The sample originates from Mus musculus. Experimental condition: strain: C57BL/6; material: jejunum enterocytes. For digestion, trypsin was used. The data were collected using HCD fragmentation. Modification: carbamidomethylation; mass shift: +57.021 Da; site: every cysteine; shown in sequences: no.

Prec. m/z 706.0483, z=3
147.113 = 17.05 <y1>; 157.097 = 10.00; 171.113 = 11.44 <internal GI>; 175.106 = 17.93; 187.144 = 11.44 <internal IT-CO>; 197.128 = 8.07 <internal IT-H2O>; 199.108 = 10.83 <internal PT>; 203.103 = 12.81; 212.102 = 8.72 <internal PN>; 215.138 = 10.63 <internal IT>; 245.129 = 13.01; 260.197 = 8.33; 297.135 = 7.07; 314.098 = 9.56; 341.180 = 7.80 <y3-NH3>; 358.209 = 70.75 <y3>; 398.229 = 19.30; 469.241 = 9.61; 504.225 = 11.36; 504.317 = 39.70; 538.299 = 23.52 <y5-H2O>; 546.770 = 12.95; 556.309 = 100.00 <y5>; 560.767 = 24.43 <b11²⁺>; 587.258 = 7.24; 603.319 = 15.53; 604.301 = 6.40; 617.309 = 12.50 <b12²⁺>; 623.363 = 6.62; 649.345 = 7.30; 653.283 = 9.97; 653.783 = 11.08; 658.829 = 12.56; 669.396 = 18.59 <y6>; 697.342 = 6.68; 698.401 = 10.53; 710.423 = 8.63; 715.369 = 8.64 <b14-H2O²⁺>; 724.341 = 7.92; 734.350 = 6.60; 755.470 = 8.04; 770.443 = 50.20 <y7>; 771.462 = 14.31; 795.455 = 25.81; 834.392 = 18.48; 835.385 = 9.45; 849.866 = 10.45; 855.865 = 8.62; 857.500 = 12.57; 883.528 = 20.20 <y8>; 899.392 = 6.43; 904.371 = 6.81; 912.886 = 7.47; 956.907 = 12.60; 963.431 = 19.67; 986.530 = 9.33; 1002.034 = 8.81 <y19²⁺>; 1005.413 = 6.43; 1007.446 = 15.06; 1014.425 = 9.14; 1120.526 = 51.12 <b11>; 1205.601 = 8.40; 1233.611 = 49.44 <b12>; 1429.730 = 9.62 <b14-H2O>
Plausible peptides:
#1 IPEGIHVDSDGLITIPTPNK | very likely, 90%
Calculated monoisotopic mass: 2115.1212 Da | Error: +0.9 ppm | Intensity explained: 52% | Bonds covered: 8 of 19 | Source protein: Elongation factor-like GTPase 1 (Efl1, Q8C0D5) | Location: 728-747 | Taxon: Mus musculus | Observed mass: 2115.123 Da | Stretches of unproven order: P2-G11, P16-T17, P18-N19